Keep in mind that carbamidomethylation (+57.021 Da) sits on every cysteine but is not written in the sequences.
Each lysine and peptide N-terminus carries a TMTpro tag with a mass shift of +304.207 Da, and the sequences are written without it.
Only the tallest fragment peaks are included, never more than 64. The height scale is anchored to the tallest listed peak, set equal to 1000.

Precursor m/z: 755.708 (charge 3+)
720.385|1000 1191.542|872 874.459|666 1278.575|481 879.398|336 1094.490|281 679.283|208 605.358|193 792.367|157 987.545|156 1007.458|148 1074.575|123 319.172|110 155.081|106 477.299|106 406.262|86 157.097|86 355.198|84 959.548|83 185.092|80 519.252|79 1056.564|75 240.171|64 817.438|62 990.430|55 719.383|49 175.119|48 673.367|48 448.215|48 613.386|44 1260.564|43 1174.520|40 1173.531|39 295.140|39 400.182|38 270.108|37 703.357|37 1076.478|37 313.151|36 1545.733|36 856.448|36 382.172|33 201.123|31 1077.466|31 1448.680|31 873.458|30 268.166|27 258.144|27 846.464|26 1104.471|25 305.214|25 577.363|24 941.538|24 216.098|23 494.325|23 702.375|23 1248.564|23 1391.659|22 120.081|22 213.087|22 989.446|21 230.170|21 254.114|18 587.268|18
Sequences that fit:
1. TAQDPGISPSQSLCAEGSR (almost certain)
Chemical formula: C86[13C]7H154N26[15N]2O35S
Intensity explained: 94%
Cleavages seen: 17 of 18
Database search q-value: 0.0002
Residues whose order the peaks leave open: G17-S18
Annotated peaks:
155.081	int(PG)
157.097	int(SP-CO)
175.119	y1
185.092	int(SP)
201.123	int(IS)
213.087	int(DP)
216.098	y4-NH3++
258.144	int(GIS)
268.166	int(PGI)
270.108	int(DPG)
295.140	int(PSQ-H2O)
305.214	whole tag
313.151	int(PSQ)
319.172	y3
355.198	int(PGIS)
400.182	int(SPSQ)
406.262	b1
448.215	y4
477.299	b2
519.252	y5
577.363	a3
587.268	y11-H2O++
605.358	b3
679.283	y6
702.375	b4-H2O
703.357	b4-NH3
720.385	b4
792.367	y7
817.438	b5
846.464	a6
856.448	b6-H2O
874.459	b6
879.398	y8
959.548	a7
987.545	b7
989.446	y9-H2O
990.430	y9-NH3
1007.458	y9
1056.564	b8-H2O
1074.575	b8
1076.478	y10-H2O
1077.466	y10-NH3
1094.490	y10
1173.531	y11-H2O
1174.520	y11-NH3
1191.542	y11
1260.564	y12-H2O
1278.575	y12
1391.659	y13
1448.680	y14
1545.733	y15

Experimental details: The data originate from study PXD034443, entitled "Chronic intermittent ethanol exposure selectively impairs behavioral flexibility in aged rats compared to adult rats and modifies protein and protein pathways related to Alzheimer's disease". The biological material was derived from Rattus norvegicus. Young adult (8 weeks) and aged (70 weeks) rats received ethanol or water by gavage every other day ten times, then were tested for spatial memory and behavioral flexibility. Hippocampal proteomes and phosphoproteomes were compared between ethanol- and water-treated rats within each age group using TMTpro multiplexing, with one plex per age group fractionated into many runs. Recorded for this sample: material: hippocampus; time: young adult (8 weeks old at start); tmt mix: ethanol gavage and water gavage rats; fraction: 14. Digestion: trypsin. Instrument for these spectra: Q Exactive HF.